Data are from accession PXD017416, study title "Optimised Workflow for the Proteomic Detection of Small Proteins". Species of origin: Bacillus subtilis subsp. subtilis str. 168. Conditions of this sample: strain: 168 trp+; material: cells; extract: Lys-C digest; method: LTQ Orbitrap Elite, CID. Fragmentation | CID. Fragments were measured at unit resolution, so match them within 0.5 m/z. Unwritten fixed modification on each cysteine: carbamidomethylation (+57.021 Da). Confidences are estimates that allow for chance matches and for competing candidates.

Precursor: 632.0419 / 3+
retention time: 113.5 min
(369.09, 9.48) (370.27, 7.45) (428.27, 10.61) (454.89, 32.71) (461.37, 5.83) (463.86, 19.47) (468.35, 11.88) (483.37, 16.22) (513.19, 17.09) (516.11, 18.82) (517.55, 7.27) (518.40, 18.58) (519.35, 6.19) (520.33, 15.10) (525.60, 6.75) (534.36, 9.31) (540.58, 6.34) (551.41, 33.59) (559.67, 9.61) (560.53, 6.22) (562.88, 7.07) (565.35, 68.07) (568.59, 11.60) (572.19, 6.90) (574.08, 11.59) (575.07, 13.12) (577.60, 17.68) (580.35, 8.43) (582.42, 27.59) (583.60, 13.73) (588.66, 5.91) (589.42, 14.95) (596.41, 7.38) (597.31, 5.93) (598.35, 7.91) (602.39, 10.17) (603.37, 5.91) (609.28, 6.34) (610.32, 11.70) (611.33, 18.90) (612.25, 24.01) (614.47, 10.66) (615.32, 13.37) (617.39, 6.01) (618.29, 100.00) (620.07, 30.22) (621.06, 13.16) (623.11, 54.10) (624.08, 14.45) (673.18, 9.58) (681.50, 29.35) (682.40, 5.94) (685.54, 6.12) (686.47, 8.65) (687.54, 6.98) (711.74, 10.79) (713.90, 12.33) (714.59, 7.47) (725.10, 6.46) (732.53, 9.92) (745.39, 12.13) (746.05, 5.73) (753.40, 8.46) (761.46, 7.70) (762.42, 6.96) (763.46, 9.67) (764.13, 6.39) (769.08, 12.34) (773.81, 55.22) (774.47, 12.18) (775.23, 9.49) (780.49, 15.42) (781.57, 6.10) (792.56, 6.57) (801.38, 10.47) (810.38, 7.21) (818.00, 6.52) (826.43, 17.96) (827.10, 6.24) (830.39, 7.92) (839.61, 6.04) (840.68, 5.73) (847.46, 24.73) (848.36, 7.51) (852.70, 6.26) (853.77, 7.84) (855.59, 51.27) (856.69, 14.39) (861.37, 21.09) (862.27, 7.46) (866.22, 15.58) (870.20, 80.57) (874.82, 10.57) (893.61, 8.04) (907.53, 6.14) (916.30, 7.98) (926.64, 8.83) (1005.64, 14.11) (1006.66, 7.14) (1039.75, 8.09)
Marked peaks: 855.59 (y8), 562.88 (y10(2+) +RI), 685.54 (y13(2+) +GST), 713.90 (y14(2+) +G), 763.46 (y15(2+) +V), 468.35 (b4), 582.42 (b6 +GG), 926.64 (b9 +STR), 463.86 (b9(2+)), 1039.75 (b10 +I), 520.33 (b10(2+)), 818.00 (b16(2+)), 874.82 (b17(2+) +I), 454.89 (b9-H2O(2+)), 583.60 (b6 M+1), 856.69 (y8 M+1)
Putative IDs:
  (+43.01)-VILVGGSTRIPAVQEAIK - 85%
  anything else - 15%
Formula: C84H148N24O25 | Theoretical neutral mass: 1893.1047 Da | Precursor error: -0.5 ppm | Backbone bonds with an ion: 9 of 17 | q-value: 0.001 | From protein: Chaperone protein DnaK (dnaK, P17820) | Position in protein: 307-324 | Observed mass: 1893.104 Da